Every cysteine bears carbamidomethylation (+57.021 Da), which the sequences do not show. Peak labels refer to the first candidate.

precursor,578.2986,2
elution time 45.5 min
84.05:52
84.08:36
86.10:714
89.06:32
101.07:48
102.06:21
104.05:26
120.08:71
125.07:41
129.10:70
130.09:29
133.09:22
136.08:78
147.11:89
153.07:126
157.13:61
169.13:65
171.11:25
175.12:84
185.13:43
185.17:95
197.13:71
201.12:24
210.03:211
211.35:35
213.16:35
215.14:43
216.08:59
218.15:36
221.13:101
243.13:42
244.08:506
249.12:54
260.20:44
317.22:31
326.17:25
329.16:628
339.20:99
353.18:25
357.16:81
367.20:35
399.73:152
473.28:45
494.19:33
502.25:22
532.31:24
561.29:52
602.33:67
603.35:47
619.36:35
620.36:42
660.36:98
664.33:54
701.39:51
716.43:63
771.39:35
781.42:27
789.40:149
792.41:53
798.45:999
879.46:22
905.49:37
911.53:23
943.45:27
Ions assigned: 147.11 is y1 +K; 218.15 is y2 +A; 317.22 is y3 +V; 561.29 is y5 +ED; 660.36 is y6 +V; 789.40 is y7 +E; 367.20 is b4; 129.10 is y1-H2O; 130.09 is y1-NH3; 201.12 is y2-NH3; 771.39 is y7-H2O; 84.05 is a1; 339.20 is a4; 84.08 is Imm-K-NH3; 86.10 is Imm-L/I; 101.07 is Imm-Q; 102.06 is Imm-E
First choice: (-17.03)-QAAIEVEDVAK - 0.99
Modifications: cyclisation to pyroglutamate on the N-terminus; Molecular formula: C50H82N12O19; Explained intensity: 26%; Species: Synechocystis sp.; Neutral mass: 1154.583 Da; Order not shown by the fragments: Q1-I4, E7-D8

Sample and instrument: In terms of species, the sample is from Synechocystis sp. PCC 6803 substr. GT-I. Experimental condition: strain: PCC 6803 substrain GT-I; material: cells; medium: BG-11; setting: turbidostat photobioreactor, artificial day-night light regime, 7% CO2. The protein sample was treated with trypsin for digestion. Mass spectrometer Q Exactive HF, fragmentation HCD.